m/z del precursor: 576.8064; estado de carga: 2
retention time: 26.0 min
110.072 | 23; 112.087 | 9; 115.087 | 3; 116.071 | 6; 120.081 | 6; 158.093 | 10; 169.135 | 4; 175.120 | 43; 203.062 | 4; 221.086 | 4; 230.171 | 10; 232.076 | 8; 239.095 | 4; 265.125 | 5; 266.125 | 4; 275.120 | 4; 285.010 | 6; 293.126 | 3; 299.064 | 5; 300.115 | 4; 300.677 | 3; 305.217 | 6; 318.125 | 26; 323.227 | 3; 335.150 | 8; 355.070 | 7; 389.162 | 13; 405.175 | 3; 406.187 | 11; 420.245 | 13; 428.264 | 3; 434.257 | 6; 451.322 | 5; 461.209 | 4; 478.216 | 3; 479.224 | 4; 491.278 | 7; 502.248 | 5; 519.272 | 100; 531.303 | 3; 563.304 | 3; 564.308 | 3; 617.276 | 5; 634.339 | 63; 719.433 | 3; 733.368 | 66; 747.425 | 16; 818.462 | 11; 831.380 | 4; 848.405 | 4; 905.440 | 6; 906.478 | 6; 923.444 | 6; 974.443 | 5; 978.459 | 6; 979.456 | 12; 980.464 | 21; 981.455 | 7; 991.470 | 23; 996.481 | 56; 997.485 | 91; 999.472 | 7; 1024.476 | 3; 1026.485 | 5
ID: (tmtpro)-DVDLAC(cam)R (45%); or (tmtpro)-DVDIAC(cam)R (45%)
Neutral mass: 1151.598 Da
Explained peaks for the leading candidate: y_1 = 175.120; y_2 = 335.150; y_3 = 406.187; y_4 = 519.272; y_6 = 733.368; b_1 = 420.245; b_3 = 634.339; b_4 = 747.425; b_5 = 818.462; y_1-NH3 = 158.093; y_2-NH3 = 318.125; y_3-NH3 = 389.162; y_4-NH3 = 502.248; y_5-NH3 = 617.276; internal AC(cam) = 232.076; immonium R-NH3 = 112.087; whole tag = 305.217

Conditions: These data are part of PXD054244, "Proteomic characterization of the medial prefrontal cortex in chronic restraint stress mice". The sample derives from Mus musculus. Recorded for this sample: material: medial prefrontal cortex. The peptides result from digestion with trypsin. The spectra were recorded on Orbitrap Fusion Lumos.